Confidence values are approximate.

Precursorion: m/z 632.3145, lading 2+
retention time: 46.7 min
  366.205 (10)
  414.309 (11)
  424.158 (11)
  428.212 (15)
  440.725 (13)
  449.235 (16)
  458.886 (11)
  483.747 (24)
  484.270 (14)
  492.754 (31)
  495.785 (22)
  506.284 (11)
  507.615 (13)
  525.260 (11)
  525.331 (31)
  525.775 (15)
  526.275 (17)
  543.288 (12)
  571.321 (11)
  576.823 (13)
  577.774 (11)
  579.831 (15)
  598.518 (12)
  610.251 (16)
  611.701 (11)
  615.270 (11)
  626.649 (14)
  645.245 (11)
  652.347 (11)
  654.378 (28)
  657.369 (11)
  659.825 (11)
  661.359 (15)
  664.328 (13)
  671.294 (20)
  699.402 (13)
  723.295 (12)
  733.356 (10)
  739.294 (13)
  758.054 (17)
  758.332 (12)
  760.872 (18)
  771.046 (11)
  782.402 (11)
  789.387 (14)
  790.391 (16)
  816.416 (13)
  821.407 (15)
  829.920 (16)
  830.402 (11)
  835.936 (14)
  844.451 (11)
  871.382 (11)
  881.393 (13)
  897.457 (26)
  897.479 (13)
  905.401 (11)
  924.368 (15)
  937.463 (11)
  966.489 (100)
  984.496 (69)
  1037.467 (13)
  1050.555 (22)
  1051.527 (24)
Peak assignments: y6 at 610.251 | y7 +E at 739.294 | y9 +GQ at 924.368 | y10 +L at 1037.467 | b5 at 525.331 | b6 +E at 654.378 | b8 +QD at 897.457 | b9 +S at 984.496 | b9-H2O at 966.489 | int(LGQE) at 428.212
Peptide call: IILGQEQDSFGG (0.99)
Mods: none
Mass error: +0.1 ppm
Backbone bonds with an ion: 6 of 11
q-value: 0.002
Precursor neutral mass: 1262.614 Da
Termini: one end was not made by the enzyme
Stretches of unproven order: G4-Q5, Q7-D8, F10-G12

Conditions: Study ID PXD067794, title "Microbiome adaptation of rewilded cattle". Sample organism: Bos taurus. The sample was digested using trypsin. Source instrument: timsTOF Pro.